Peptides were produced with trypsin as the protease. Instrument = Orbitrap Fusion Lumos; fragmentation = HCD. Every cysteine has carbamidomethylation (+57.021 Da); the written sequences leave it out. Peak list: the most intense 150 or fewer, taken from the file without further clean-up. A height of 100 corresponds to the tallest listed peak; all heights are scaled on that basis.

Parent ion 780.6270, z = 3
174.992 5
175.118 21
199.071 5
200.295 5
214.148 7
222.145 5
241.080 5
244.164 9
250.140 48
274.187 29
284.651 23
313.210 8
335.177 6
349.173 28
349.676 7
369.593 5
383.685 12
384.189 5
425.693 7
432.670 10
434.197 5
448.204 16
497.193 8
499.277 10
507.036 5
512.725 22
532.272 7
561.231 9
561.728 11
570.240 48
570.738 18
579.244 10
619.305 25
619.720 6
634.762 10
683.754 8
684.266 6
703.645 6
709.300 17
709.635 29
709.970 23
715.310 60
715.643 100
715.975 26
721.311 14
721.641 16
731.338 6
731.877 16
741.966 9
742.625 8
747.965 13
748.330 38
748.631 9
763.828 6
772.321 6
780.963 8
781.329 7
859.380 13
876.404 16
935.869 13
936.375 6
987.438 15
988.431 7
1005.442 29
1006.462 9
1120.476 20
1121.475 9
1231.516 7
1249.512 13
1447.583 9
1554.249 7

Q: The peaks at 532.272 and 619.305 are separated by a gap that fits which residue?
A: The gap is 87.033, which matches serine (S), residue mass 87.032.

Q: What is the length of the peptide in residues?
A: 18 residues.

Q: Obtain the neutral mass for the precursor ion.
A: Applying (m/z − 1.00728) × 3 yields 2338.859 Da.

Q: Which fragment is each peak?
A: y1 175.118 | b4++ 250.140 | y2 274.187 | b5-H3PO4++ 284.651 | b2 313.210 | b6-H3PO4++ 349.173 | b6-H3PO4++ isotope 349.676 | b7-H3PO4++ 432.670 | b8-H3PO4++ 497.193 | b4 499.277 | y4 532.272 | y5 619.305 | b11-H3PO4++ 683.754 | parent-H3PO4+++ 747.965 | y7-NH3 859.380 | y7 876.404 | y8-H2O 987.438 | y8 1005.442 | y9 1120.476 | y9 isotope 1121.475 | y10-H2O 1231.516 | y10 1249.512 | y12-H3PO4 1447.583

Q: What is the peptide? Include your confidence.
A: RRADS[+79.9663]ES[+79.9663]EEDEQESEEVR 0.99

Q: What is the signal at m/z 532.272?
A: m/z 532.272, ion y4, the last 4 residues (EEVR), charge 1+.

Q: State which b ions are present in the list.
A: b2 and b4.